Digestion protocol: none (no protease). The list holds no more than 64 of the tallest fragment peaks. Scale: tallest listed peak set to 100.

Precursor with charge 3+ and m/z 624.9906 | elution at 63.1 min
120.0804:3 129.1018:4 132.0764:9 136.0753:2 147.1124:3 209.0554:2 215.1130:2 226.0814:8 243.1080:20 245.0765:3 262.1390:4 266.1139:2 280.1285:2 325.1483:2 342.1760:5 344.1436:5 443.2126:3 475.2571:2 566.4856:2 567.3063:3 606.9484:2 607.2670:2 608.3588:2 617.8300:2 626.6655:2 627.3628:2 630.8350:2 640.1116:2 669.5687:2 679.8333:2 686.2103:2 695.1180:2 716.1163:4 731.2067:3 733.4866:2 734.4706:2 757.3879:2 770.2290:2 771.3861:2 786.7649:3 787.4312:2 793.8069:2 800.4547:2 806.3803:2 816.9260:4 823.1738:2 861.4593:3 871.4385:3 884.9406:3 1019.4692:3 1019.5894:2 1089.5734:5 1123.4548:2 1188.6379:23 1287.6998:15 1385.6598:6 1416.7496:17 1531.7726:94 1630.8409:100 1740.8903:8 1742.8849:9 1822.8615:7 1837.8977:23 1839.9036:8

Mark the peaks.
147.11: y1 +K, 262.14: y2 +D, 861.46: y7, 1089.57: y9 +DI, 1188.64: y10 +V, 1287.70: y11 +V, 1416.75: y12 +E, 1531.77: y13 +D, 1630.84: y14 +V, 243.11: b2 +NQ, 342.18: b3 +V, 129.10: y1-H2O, 757.39: y13-H2O++, 1740.89: y15-H2O, 871.44: y15-NH3++, 226.08: b2-NH3, 325.15: b3-NH3, 215.11: a2, 245.08: DE internal, 344.14: VDE internal, 443.21: VDEV internal

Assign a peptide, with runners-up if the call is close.
1. NQVDEVVDIMRVNVDK: 99%